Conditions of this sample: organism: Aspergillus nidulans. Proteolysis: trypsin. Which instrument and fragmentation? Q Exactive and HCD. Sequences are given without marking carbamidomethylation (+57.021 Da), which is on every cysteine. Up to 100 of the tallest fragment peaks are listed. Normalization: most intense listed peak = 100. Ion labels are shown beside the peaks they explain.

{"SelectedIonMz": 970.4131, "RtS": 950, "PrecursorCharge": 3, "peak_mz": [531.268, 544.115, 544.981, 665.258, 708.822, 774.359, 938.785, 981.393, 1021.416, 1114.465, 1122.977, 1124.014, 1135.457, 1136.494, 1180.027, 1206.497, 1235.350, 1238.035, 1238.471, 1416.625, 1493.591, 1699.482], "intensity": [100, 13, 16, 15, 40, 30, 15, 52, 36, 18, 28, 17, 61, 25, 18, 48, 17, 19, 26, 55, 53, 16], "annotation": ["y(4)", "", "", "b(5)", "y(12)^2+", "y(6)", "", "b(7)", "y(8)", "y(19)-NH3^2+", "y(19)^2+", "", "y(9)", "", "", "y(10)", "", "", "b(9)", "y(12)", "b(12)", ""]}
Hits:
#1 (+42.01)-SCFDLCRPCGPTPLANSCNEPCVR, 90%
Modified residues: acetylation on the N-terminus; Elemental formula: C117H185N37O40S5; Monoisotopic mass: 2908.2183 Da; Error: -0.3 ppm; Cleavages seen: 9 of 23; Residues whose order the peaks leave open: S1-L5, C6-R7, P8-C9, G10-T12, P13-L14, S17-C18, N19-E20, P21-R24